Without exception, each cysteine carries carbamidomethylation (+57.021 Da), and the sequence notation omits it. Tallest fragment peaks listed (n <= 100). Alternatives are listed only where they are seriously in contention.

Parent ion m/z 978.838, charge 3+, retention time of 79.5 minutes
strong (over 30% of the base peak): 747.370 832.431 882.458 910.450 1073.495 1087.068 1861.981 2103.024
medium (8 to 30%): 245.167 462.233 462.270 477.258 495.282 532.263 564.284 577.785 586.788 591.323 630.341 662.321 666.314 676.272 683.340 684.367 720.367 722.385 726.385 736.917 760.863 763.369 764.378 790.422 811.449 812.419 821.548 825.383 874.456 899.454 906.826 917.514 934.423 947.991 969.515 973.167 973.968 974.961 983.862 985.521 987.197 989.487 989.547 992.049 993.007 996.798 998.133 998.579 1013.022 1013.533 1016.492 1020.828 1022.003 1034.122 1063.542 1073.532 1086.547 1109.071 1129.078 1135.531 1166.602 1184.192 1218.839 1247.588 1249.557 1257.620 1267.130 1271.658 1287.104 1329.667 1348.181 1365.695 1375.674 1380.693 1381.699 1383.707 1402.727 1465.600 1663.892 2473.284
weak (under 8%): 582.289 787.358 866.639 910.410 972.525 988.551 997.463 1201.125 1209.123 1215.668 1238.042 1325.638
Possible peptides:
1. GLAYGGSLIRPEATGYGVVYFTDQMLR | 90%
Modifications: none
Formula: C133H204N34O39S
Cleavages seen: 11 of 26
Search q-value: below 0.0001
Measured neutral mass: 2933.492 Da
Peak identities:
  662.321 y5
  763.369 y6
  910.450 y7
  1073.495 y8
  586.788 y9++
  1271.658 y10
  973.968 y17++
  2103.024 y18
  2473.284 y22
  462.233 b5
  988.551 b10
  722.385 b15++
  832.431 b17++
  1861.981 b19
  1013.022 b20++
  1086.547 b21++
  1380.693 b26++
  577.785 y9-H2O++
  973.167 precursor-NH3+++

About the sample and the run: The sample was prepared from Flavobacterium johnsoniae. Recorded for this sample: medium: CYE medium. The sample was digested using trypsin. For these measurements the instrument was timsTOF Pro.